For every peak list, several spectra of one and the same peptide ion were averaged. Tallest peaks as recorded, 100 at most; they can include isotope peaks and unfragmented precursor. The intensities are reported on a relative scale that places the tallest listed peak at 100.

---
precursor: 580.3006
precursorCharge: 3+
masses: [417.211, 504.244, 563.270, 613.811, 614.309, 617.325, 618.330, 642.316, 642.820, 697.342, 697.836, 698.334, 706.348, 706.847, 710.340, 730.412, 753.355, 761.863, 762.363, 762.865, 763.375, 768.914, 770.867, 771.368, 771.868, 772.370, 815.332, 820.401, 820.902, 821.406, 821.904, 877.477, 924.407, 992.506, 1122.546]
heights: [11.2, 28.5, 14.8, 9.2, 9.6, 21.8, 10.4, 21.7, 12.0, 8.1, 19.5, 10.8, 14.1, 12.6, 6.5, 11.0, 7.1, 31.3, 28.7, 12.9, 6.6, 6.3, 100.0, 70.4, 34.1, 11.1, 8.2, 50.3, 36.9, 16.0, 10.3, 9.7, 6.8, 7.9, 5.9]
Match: VVEQGPHDFLLSQGGR
Estimated confidence: 99%
Alternative assignments: n/a
Monoisotopic mass: 1737.8798 Da
Bonds covered: 11 of 15
Stretches of unproven order: P6-H7, Q13-R16
Fragment matches: 417.211 is y4 | 504.244 is y5 | 613.811 is y11^2 | 614.309 is y11^2 M+1 | 617.325 is y6 | 618.330 is y6 M+1 | 642.316 is y12^2 | 642.820 is y12^2 M+1 | 697.342 is y13-H2O^2 | 697.836 is y13-NH3^2 | 698.334 is y13-NH3^2 M+1 | 706.348 is y13^2 | 706.847 is y13^2 M+1 | 730.412 is y7 | 761.863 is y14-H2O^2 | 762.363 is y14-H2O^2 M+1 | 762.865 is y14-H2O^2 M+2 | 763.375 is y14-H2O^2 M+3 | 770.867 is y14^2 | 771.368 is y14^2 M+1 | 771.868 is y14^2 M+2 | 772.370 is y14^2 M+3 | 820.401 is y15^2 | 820.902 is y15^2 M+1 | 821.406 is y15^2 M+2 | 821.904 is y15^2 M+3 | 877.477 is y8 | 992.506 is y9 | 1122.546 is b10

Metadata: The sample analysed here came from Zea mays. Dissociation method: CID.